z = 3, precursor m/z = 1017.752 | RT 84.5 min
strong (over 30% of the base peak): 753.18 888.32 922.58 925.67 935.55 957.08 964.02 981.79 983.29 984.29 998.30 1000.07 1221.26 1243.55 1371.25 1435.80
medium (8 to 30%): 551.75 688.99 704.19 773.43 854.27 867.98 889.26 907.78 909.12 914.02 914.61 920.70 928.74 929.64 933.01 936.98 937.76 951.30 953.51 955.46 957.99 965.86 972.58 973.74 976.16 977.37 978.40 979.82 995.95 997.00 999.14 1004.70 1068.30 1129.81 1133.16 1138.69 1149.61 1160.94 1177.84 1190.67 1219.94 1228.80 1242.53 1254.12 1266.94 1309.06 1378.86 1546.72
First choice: EDLAALEKDYEEVGM(ox)DSAEGEGEGAEEY (90%)
Chemical formula: C126H187N29O57S
Theoretical neutral mass: 3050.2346 Da
Neutral mass: 3050.234 Da
Order not shown by the fragments: E1-L6, E7-V13, G14-E21, G22-E23, G24-E26
Fragment matches:
- y15, 1546.72
- y22(2+), 1219.94
- b21(2+), 1149.61
- b23(2+), 1242.53
- b26(2+), 1371.25
- b27(2+), 1435.80

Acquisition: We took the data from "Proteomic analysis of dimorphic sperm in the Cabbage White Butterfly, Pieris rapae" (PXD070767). The biological source of the sample is Pieris rapae rapae. Peptides were produced with trypsin as the protease. Instrument: Orbitrap Fusion Lumos (fragmentation by CID). Fragment m/z values are accurate only to about 0.5.